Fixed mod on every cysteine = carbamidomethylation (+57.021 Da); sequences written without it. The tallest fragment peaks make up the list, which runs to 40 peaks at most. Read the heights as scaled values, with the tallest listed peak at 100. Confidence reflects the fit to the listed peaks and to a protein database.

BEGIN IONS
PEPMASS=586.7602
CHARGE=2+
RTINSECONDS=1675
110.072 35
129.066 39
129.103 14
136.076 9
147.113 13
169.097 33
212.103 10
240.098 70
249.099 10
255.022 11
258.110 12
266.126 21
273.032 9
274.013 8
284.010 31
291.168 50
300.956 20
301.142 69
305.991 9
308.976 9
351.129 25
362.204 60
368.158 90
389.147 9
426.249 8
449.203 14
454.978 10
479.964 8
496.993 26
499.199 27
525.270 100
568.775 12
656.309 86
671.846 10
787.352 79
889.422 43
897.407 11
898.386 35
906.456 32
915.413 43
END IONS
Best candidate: EQQMMYAGSK
Estimated probability: 0.99
Alternative assignments: none
Modified residues: none | Chemical formula: C48H77N13O17S2 | Calculated mass: 1171.5002 Da | Precursor error: +4.8 ppm | Explained intensity: 62% | Neutral mass: 1171.506 Da | Order taken from the database: E1-Q2, G8-S9
Assigned peaks: 525.270 is y5, 368.158 is b3-H2O, 656.309 is y6, 787.352 is y7, 240.098 is b2-H2O, 362.204 is y4, 291.168 is y3, 915.413 is y8, 129.066 is int(AG), 898.386 is y8-NH3, 499.199 is b4-H2O, 449.203 is y8-H2O^2+, 129.103 is y1-H2O, 147.113 is y1, 258.110 is b2, 897.407 is y8-H2O, 136.076 is imm Y

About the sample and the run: The sample was prepared from Homo sapiens. Note that fragmentation was by HCD.